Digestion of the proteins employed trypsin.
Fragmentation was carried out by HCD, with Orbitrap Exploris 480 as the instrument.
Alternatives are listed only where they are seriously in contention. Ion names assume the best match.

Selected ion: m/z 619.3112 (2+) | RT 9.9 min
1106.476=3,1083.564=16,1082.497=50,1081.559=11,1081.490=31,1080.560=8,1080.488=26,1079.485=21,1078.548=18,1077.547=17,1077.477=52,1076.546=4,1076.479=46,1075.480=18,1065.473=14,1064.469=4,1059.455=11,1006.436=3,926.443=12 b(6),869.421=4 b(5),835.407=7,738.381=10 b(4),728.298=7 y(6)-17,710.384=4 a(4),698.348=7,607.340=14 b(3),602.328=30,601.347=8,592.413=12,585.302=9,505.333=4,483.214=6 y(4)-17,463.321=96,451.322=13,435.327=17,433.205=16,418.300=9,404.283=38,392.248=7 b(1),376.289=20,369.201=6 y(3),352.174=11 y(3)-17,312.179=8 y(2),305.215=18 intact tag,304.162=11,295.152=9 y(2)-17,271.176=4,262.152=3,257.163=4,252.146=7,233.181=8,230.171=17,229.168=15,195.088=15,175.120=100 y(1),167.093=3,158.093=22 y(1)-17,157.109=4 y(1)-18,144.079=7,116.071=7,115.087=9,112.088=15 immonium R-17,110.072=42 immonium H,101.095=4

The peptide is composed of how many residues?
It contains 8 residues.

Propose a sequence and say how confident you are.
(tmtpro)-STNMMGHR, firm, 99%

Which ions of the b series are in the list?
b1, b3, b4, b5 and b6.